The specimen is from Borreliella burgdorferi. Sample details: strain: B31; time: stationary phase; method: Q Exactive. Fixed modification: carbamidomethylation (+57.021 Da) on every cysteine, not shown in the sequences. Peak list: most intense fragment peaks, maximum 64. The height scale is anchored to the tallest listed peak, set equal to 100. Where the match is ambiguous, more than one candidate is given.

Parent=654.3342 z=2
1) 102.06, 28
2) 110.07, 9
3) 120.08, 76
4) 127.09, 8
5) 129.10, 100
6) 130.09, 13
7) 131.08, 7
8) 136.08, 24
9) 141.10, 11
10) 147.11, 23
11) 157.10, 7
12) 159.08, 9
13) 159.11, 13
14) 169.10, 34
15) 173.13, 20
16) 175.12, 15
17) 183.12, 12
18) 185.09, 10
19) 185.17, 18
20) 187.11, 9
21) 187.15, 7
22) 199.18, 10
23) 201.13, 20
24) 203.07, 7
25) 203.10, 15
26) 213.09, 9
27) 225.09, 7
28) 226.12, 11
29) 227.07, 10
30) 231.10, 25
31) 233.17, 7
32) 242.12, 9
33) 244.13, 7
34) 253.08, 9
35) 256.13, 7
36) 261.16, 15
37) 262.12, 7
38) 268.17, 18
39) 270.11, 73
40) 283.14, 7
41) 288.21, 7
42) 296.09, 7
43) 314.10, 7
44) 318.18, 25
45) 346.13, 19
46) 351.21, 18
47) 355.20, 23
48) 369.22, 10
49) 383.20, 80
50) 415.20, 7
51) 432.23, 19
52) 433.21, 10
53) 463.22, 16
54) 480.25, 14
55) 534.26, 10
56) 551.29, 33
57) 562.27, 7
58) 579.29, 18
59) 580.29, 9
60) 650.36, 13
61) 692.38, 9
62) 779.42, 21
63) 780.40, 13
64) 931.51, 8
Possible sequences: no reliable match